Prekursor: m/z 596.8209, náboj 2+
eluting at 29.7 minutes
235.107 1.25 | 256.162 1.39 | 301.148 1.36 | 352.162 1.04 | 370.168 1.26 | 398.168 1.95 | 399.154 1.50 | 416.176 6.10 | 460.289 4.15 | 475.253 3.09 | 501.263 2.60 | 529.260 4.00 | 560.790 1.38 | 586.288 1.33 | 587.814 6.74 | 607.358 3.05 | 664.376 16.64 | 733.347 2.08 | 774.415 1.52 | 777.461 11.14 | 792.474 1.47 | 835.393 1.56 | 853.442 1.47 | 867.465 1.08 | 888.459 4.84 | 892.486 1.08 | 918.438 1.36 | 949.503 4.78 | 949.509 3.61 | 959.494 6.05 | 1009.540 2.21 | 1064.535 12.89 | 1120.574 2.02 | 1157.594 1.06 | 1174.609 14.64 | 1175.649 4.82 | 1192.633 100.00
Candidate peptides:
1) KDGDIGFSVVR: 99%
Modifications: none | Chemical formula: C52H85N15O17 | Mass error: +2.1 ppm | Share of listed intensity explained: 77% | Residues the ladder does not order: S8-R11
Ion assignments: 460.289 is y4 | 607.358 is y5 | 664.376 is y6 | 777.461 is y7 | 892.486 is y8 | 949.509 is y9 | 475.253 is y9++ | 1064.535 is y10 | 301.148 is b3 | 416.176 is b4 | 529.260 is b5 | 586.288 is b6 | 733.347 is b7 | 398.168 is b4-H2O | 399.154 is b4-NH3 | 501.263 is a5 | 587.814 is parent-H2O++ | 1192.633 is parent

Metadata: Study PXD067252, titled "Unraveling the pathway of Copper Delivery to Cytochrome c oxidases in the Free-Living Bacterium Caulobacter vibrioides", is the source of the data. The material is from Caulobacter vibrioides NA1000. Conditions of this sample: strain: NA1000; material: whole cells. Protein digestion was performed with trypsin. Data were collected on timsTOF Pro.